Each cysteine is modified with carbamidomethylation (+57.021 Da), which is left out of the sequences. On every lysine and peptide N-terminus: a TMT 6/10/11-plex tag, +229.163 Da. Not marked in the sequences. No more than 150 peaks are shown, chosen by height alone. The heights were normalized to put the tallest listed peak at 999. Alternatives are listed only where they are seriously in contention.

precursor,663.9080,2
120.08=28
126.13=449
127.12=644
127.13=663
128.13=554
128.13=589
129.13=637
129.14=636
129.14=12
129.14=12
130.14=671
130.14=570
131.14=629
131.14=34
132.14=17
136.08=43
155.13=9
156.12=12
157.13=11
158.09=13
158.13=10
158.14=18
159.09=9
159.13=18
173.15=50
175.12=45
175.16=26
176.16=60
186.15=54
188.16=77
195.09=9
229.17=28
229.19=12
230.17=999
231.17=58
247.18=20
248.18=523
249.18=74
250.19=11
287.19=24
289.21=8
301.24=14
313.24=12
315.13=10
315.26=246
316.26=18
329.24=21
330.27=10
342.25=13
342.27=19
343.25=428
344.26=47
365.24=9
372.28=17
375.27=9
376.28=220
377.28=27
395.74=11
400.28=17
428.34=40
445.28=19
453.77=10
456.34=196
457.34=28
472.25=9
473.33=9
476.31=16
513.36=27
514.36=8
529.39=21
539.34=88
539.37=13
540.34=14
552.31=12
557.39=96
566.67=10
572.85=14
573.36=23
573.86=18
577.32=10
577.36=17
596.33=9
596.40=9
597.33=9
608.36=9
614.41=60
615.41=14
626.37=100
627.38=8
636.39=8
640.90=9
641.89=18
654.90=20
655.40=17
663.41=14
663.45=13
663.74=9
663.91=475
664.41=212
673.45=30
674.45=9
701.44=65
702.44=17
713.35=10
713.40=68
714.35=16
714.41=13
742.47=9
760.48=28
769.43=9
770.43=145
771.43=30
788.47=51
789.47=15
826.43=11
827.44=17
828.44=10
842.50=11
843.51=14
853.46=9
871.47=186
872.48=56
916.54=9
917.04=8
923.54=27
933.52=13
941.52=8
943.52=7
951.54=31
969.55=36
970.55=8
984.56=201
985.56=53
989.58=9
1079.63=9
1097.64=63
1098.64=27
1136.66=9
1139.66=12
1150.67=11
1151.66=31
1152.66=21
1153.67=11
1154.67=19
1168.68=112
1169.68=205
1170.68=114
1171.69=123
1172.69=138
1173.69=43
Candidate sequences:
1. LLTGSSYK (0.99)
Modifications: only the fixed ones | Elemental formula: C55[13C]8H105N11[15N]2O17 | Calculated monoisotopic mass: 1325.7960 Da | Precursor error: +4.1 ppm | Bond coverage: 7 of 7 | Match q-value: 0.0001 | Source protein: CB1 cannabinoid receptor-interacting protein 1 (Cnrip1, Q5M8N0) | Location: 40-47 | Taxon: Mus musculus | Neutral mass: 1325.801 Da | Residues the ladder does not order: none
Annotation:
y1 376.28
y2 539.34
y3 626.37
y4 713.40
y5 770.43
y6 871.47
y7 984.56
b1 343.25
b2 456.34
b3 557.39
b4 614.41
b5 701.44
b6 788.47
b7 951.54
y3-H2O 608.36
y6-H2O 853.46
b3-H2O 539.37
b4-H2O 596.40
b7-H2O 933.52
a1 315.26
a2 428.34
a3 529.39
a5 673.45
a6 760.48
a7 923.54
p-H2O^2 654.90
p^2 663.91
Imm-Y 136.08
tag ion 230.17
reporter 126.13
reporter 127.12
reporter 127.13
reporter 128.13
reporter 128.13
reporter 129.13
reporter 129.14
reporter 129.14
reporter 129.14
reporter 130.14
reporter 130.14
reporter 131.14
reporter 131.14
reporter M+1 132.14
tag ion M+1 231.17
a1 M+1 316.26
b1 M+1 344.26
y1 M+1 377.28
b2 M+1 457.34
y2 M+1 540.34
b4 M+1 615.41
y3 M+1 627.38
p-H2O^2 M+1 655.40
p^2 M+1 664.41
a5 M+1 674.45
b5 M+1 702.44
y4 M+1 714.41
y5 M+1 771.43
b6 M+1 789.47
y6 M+1 872.48
y7 M+1 985.56

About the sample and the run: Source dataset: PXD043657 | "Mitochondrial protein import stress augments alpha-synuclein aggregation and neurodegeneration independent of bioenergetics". The analysed material came from Mus musculus. The sample: material: spinal cord, Triton X-100 insoluble fraction; extract: 0.5% Triton X-100 insoluble fraction. Proteolysis: trypsin. Run on Orbitrap Fusion Lumos.